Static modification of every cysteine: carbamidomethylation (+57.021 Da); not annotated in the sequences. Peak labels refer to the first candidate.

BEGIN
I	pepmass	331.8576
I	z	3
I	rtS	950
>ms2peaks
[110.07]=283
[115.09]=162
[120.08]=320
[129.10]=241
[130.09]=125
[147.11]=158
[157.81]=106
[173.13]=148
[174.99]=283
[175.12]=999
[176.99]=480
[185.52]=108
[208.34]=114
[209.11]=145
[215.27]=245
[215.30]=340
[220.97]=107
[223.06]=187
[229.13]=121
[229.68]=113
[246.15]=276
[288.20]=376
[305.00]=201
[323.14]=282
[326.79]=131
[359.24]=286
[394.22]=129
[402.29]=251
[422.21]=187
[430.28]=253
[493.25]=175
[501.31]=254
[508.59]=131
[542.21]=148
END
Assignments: 175.12 y1, 246.15 y2, 359.24 y3, 430.28 y4, 501.31 y5, 209.11 b2, 323.14 b4, 422.21 b5, 493.25 b6, 229.13 y2-NH3, 394.22 a5, 110.07 Imm-H
Call: HAGGVAAAIAR, almost certain
PTMs: none
Molecular formula: C42H72N16O12
Calculated monoisotopic mass: 992.5516 Da
Error: -0.6 ppm
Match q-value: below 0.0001

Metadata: The sample derives from Mycobacterium tuberculosis. The sample: material: cells; medium: Middlebrook 7H9 with OADC; extract: whole-cell lysate, in-gel trypsin digest. Proteolytic enzyme: trypsin. The instrument was Q Exactive.